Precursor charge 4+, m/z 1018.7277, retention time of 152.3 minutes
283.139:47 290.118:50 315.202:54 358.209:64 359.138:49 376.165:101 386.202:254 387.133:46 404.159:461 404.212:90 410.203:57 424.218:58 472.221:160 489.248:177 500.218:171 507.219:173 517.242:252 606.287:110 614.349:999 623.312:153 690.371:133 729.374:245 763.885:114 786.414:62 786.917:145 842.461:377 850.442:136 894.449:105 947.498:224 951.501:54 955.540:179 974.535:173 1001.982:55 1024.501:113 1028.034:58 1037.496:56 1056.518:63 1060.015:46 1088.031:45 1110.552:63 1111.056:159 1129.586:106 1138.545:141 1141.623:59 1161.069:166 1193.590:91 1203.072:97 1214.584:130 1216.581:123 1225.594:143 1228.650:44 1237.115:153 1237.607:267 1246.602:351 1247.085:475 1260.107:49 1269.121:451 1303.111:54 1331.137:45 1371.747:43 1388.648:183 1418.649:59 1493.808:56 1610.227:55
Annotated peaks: 404.212 is y3 +QEK; 614.349 is y5 +PI; 729.374 is y6 +D; 842.461 is y7 +L; 955.540 is y8 +I; 1141.623 is y9 +W; 1228.650 is y10 +S; 1216.581 is y19++; 410.203 is b5; 623.312 is b7 +NV; 386.202 is y3-H2O; 507.219 is b6-NH3; 606.287 is b7-NH3; 283.139 is PAN internal
Top candidate: SGPPANVASSDTNVDEVFFNRHDEEESWILDPIQEK, 90%
Theoretical neutral mass: 4070.8770 Da | Mass error: +1.2 ppm | Share of listed intensity explained: 31% | Cleavages seen: 10 of 35 | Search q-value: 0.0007 | Protein match: Vacuolar protein sorting-associated protein 35 (VPS35, P34110) | Location: 498-533 | Organism: Saccharomyces cerevisiae

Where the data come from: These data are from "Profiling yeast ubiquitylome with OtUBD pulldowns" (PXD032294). The sample comes from Saccharomyces cerevisiae. Conditions of this sample: material: whole cell lysate, affinity pulldown eluate; medium: YPD; time: mid-exponential phase. Enzyme used for proteolysis: trypsin. The data come from Q Exactive.